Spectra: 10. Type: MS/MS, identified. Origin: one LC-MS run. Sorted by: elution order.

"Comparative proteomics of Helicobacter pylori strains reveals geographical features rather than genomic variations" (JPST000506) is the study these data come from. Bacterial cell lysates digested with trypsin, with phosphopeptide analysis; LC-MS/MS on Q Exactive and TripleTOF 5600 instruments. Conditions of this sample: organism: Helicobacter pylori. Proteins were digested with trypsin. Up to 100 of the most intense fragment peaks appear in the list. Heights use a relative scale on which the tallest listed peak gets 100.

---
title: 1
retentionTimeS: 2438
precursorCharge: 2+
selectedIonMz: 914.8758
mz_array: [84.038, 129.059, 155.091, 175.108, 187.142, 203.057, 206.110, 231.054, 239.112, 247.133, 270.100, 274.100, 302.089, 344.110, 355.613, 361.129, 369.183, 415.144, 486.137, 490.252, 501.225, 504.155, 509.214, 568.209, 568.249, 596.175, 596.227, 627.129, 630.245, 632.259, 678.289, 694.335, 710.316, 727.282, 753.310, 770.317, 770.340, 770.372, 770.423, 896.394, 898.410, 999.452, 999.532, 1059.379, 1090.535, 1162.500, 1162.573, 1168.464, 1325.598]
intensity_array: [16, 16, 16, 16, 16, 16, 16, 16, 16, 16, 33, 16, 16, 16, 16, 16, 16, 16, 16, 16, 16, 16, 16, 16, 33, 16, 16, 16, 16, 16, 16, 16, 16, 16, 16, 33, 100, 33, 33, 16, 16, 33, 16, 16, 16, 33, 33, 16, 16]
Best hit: ADDSDYYTQPGDYYR
Est. probability: 90%
Not ruled out: none found
Error: +8.0 ppm
Residues whose order the peaks leave open: A1-D5, P10-R15
Identified fragments:
a3	274.100
b5-H2O	486.137
b5	504.155
y6-NH3	753.310
y6	770.340
y7	898.410
y8	999.452
b9	1059.379
y9	1162.500
y10	1325.598

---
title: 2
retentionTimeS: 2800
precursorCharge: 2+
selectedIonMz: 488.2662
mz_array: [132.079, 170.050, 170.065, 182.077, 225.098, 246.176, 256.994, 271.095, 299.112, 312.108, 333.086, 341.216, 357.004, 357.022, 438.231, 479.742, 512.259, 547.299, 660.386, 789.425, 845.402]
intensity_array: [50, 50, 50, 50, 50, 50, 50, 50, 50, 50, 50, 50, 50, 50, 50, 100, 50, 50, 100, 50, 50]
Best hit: WEIDSVVK
Est. probability: 90%
Not ruled out: none found
Error: +10.8 ppm
Residues whose order the peaks leave open: D4-K8
Identified fragments:
prec-NH3(2+)	479.742
y5	547.299
y6	660.386
y7	789.425

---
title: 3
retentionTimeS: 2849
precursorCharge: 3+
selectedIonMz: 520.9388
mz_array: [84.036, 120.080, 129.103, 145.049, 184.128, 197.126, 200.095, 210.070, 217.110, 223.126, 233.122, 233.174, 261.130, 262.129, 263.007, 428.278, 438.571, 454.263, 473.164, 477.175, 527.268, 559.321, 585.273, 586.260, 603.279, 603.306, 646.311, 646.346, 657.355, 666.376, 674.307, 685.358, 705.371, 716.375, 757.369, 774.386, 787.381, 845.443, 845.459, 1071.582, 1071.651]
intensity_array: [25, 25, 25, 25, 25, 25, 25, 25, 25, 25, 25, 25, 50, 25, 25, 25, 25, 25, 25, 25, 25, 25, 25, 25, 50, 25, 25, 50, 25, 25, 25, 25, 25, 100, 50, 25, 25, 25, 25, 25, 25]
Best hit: NDPYLLAQSSPLDK
Est. probability: 90%
Not ruled out: none found
Error: +7.3 ppm
Residues whose order the peaks leave open: N1-D2, P3-L5, S10-K14
Identified fragments:
y1-H2O	129.103
y4-H2O	454.263
b4-NH3	473.164
y5	559.321
b5-H2O	585.273
b5-NH3	586.260
b5	603.279
y6	646.346
y12-H2O(2+)	657.355
y12(2+)	666.376
b6	716.375
y7-NH3	757.369
y7	774.386
y8	845.443

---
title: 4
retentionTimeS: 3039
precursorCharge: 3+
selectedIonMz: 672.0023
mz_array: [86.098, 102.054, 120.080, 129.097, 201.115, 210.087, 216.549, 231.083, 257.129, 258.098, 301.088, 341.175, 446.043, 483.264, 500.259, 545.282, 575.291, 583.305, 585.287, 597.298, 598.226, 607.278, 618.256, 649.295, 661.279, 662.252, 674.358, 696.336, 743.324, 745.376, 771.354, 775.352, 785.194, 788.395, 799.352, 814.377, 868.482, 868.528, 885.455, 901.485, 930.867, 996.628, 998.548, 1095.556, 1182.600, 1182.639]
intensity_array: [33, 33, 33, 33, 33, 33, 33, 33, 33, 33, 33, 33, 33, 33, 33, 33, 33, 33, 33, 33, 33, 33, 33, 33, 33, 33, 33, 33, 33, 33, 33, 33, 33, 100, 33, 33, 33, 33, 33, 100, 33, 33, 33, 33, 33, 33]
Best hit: ASC(cam)LLTDAPSPINEEQLR
Est. probability: 90%
Not ruled out: none found
Error: +0.7 ppm
Residues whose order the peaks leave open: A1-L5, T6-A8, P9-S10, E14-R18
Identified fragments:
L/I immonium	86.098
b5	545.282
y10-NH3(2+)	583.305
y5	674.358
y6-NH3	771.354
y6	788.395
b8-H2O	814.377
y7	901.485
y8	998.548
y10	1182.600

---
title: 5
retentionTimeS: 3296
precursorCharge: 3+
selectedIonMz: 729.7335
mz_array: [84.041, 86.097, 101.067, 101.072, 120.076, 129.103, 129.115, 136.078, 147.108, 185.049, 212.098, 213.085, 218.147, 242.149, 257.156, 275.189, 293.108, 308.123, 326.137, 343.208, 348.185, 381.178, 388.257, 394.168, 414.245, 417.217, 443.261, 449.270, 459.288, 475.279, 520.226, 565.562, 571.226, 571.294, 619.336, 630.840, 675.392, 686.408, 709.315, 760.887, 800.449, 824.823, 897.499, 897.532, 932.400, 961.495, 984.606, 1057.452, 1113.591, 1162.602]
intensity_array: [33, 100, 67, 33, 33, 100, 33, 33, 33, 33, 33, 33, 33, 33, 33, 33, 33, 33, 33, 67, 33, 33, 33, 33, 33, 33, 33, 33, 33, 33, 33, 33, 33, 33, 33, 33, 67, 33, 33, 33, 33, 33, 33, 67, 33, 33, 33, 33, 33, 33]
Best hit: ITQIYNEVLESPNNIALQK
Est. probability: 90%
Not ruled out: none found
Error: +9.3 ppm
Residues whose order the peaks leave open: I1-Y5, N6-V8, E10-S11, N14-I15, L17-K19
Identified fragments:
L/I immonium	86.097
Y immonium	136.078
y2-H2O	257.156
y3	388.257
y4	459.288
b5	619.336
y6	686.408
y7	800.449
y8	897.499
b8	961.495
y10	1113.591

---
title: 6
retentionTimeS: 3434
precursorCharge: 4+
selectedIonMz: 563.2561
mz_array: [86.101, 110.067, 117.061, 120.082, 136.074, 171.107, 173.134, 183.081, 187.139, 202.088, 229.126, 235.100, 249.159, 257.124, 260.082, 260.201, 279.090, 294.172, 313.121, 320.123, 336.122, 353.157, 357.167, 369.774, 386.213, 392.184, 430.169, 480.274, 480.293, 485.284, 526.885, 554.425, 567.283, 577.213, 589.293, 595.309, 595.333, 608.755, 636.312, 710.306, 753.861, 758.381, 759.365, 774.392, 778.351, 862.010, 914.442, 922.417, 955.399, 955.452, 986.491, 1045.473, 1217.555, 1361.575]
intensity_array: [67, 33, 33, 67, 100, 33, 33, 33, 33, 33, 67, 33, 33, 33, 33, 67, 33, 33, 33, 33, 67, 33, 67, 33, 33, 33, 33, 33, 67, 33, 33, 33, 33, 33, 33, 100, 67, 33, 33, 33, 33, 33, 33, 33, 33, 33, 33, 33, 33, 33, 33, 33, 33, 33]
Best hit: GSDFGALHEQFGDMYDGYIK
Est. probability: 90%
Not ruled out: none found
Error: +9.7 ppm
Residues whose order the peaks leave open: G1-F4, G5-D13, G17-Y18, I19-K20
Identified fragments:
F immonium	120.082
Y immonium	136.074
y2	260.201
internal DFG	320.123
internal YDG	336.122
y4	480.274
y5	595.309
y6	758.381
y16(2+)	922.417
b13	1361.575

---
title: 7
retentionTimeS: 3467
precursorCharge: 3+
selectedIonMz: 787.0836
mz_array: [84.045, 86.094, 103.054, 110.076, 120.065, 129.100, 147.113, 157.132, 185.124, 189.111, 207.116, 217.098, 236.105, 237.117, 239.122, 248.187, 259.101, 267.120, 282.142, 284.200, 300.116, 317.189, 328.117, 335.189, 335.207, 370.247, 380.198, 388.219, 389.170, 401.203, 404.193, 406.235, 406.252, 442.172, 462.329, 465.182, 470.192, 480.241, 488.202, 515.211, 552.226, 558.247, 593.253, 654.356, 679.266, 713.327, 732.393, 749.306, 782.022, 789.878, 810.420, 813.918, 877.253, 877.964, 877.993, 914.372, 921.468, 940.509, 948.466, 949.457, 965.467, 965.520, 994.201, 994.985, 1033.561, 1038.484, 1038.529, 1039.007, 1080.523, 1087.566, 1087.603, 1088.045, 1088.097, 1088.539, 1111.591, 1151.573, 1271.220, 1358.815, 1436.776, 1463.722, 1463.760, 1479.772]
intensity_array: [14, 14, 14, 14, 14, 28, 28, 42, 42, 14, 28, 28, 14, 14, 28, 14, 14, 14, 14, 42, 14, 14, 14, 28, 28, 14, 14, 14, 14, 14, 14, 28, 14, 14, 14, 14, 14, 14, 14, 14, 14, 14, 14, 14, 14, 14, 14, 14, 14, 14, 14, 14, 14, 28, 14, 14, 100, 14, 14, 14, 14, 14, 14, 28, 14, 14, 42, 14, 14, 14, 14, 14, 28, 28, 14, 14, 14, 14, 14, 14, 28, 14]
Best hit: AIVSFSGAYTESIRDVTGVASTK
Est. probability: 99%
Not ruled out: none found
Error: +9.4 ppm
Residues whose order the peaks leave open: A1-I2, G7-A8, T10-I13, R14-V19, S21-T22
Identified fragments:
E-H2O immonium	84.045
L/I immonium	86.094
y1	147.113
a2	157.132
b3	284.200
y3	335.189
y4-H2O	388.219
y4	406.235
y14(2+)	732.393
y15(2+)	813.918
y17(2+)	877.964
y18(2+)	921.468
y19(2+)	994.985
y10	1033.561
y20(2+)	1038.529
y21(2+)	1088.045
y21(2+) M+1	1088.539
y14	1463.760

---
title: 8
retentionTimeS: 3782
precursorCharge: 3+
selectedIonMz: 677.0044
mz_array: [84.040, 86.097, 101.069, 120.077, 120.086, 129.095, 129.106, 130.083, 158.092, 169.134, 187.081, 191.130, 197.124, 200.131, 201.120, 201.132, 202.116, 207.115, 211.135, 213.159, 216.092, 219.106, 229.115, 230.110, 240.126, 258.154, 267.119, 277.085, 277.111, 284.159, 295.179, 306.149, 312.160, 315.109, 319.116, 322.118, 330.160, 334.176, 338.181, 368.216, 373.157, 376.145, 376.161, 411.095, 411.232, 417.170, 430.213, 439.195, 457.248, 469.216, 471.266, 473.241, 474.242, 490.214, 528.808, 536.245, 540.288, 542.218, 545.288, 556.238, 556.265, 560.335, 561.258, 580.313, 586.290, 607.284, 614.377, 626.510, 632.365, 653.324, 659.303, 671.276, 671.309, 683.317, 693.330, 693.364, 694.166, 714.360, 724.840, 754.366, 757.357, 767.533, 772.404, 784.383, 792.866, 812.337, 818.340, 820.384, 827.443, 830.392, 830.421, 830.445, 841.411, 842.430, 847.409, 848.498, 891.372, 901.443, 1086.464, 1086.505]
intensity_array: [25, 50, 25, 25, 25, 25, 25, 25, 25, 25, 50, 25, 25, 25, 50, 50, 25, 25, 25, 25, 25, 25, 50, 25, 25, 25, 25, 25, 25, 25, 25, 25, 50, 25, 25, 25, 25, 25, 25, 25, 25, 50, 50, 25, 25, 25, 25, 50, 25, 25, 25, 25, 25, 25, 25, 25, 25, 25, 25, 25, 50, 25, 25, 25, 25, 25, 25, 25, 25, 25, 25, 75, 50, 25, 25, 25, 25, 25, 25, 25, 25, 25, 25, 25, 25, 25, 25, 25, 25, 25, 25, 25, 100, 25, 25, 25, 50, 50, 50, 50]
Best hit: DLVM(ox)EVIKEDGIDSYMR
Est. probability: 90%
Not ruled out: none found
Error: +18.2 ppm
Residues whose order the peaks leave open: D1-L2, V3-I7, K8-I12, Y15-R17
Identified fragments:
L/I immonium	86.097
y1-NH3	158.092
a2	201.120
b2	229.115
y3	469.216
y4	556.265
b10-NH3(2+)	586.290
y10(2+)	607.284
y5	671.276
prec-NH3(3+)	671.309

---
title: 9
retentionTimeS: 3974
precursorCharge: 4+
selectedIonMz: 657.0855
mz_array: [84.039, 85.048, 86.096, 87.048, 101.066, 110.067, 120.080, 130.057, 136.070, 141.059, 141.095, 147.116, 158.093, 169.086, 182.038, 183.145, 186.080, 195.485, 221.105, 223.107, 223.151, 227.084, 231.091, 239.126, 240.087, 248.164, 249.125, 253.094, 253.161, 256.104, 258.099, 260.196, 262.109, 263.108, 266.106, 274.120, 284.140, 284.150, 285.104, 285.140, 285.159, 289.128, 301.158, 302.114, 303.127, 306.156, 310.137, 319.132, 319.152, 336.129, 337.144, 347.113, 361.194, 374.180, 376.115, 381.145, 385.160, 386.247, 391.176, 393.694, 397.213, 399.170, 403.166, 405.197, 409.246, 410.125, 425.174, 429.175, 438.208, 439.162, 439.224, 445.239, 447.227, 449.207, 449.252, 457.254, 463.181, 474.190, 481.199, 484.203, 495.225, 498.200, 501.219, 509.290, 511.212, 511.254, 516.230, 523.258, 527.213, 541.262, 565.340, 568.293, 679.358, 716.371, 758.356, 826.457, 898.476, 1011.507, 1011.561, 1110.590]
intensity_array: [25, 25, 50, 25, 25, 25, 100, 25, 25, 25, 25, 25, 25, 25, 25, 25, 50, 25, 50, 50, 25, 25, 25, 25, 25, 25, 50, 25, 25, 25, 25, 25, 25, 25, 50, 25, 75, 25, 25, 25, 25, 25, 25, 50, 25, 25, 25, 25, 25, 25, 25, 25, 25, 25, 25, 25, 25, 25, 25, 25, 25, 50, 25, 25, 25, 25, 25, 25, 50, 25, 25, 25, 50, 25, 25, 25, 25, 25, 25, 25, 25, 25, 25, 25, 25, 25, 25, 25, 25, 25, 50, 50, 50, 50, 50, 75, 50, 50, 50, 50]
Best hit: ANPWLGNFAAGNSSQVNAFNGFITK
Est. probability: 90%
Not ruled out: none found
Error: +13.6 ppm
Residues whose order the peaks leave open: A1-Q15, V16-N17, F19-N20, G21-I23
Identified fragments:
L/I immonium	86.096
F immonium	120.080
y1	147.116
a2	158.093
y2	248.164
y8(2+)	449.252
y5	565.340
y7	826.457
y10	1110.590

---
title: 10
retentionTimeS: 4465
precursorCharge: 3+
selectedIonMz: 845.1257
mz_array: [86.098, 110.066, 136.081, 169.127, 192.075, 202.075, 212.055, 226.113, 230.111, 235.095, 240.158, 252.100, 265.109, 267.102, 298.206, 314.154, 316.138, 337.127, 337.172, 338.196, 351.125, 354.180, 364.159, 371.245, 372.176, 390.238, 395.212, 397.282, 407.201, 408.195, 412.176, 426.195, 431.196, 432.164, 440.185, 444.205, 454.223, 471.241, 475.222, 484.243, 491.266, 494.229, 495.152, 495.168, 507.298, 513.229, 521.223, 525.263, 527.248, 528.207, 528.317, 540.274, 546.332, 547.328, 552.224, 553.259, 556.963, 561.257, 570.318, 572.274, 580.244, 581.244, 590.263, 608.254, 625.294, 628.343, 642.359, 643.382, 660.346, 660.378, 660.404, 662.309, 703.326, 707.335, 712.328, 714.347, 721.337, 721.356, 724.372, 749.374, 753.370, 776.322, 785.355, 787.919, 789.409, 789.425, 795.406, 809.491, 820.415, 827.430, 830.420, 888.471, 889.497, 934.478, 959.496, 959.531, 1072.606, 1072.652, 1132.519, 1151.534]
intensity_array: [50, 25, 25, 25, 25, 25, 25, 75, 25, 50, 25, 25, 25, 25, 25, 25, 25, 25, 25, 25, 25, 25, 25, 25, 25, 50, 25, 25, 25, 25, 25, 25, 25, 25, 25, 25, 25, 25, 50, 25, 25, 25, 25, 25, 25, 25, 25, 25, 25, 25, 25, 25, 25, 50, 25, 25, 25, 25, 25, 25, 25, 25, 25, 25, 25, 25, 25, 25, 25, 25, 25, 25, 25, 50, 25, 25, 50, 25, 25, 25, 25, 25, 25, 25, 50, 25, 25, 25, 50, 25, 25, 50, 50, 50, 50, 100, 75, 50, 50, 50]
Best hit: LSDYEIVNSEVVIIAVENGVATAK
Est. probability: 90%
Not ruled out: none found
Error: +9.1 ppm
Residues whose order the peaks leave open: L1-E5, S9-I13, G19-V20, A21-K24
Identified fragments:
L/I immonium	86.098
y4	390.238
y8(2+)	395.212
internal VIIA	397.282
y6-H2O	528.317
y6	546.332
b5	608.254
y7-H2O	642.359
y7	660.378
b6-H2O	703.326
b6	721.337
y8	789.409
b7	820.415
y9	888.471
b8	934.478
y10	959.531
y11	1072.606
b10-H2O	1132.519